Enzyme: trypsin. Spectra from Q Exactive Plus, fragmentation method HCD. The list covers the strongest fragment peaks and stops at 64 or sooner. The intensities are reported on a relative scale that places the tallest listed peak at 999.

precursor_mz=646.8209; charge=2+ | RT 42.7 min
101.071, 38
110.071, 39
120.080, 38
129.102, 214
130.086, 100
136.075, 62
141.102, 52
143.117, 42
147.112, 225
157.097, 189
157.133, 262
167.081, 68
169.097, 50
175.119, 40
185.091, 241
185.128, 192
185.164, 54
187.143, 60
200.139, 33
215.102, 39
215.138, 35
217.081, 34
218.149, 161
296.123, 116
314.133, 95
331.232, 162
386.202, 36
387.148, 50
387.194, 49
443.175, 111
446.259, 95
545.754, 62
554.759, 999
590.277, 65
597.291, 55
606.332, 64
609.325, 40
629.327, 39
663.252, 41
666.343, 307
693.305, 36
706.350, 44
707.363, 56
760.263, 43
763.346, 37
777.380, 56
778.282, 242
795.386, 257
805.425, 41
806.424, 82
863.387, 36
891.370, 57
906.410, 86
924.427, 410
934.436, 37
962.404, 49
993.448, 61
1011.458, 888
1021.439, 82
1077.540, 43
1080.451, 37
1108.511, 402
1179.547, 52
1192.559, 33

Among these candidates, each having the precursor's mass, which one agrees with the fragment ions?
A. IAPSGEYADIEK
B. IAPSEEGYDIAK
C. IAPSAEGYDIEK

Choice B (IAPSEEGYDIAK). Compare the matched b and y ions: 8 for A, 15 for B and 8 for C.

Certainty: 99%
Ions assigned:
147.112 → y1
218.149 → y2
331.232 → y3
446.259 → y4
609.325 → y5
666.343 → y6
795.386 → y7
924.427 → y8
1011.458 → y9
1108.511 → y10
554.759 → y10++
1179.547 → y11
590.277 → y11++
185.128 → b2
962.404 → b9
129.102 → y1-H2O
130.086 → y1-NH3
200.139 → y2-H2O
777.380 → y7-H2O
906.410 → y8-H2O
993.448 → y9-H2O
545.754 → y10-H2O++
157.133 → a2
141.102 → int AP-CO
157.097 → int PS-CO
167.081 → int PS-H2O
169.097 → int AP
185.091 → int PS
217.081 → int SE
296.123 → int PSE-H2O
314.133 → int PSE
443.175 → int PSEE
136.075 → immonium Y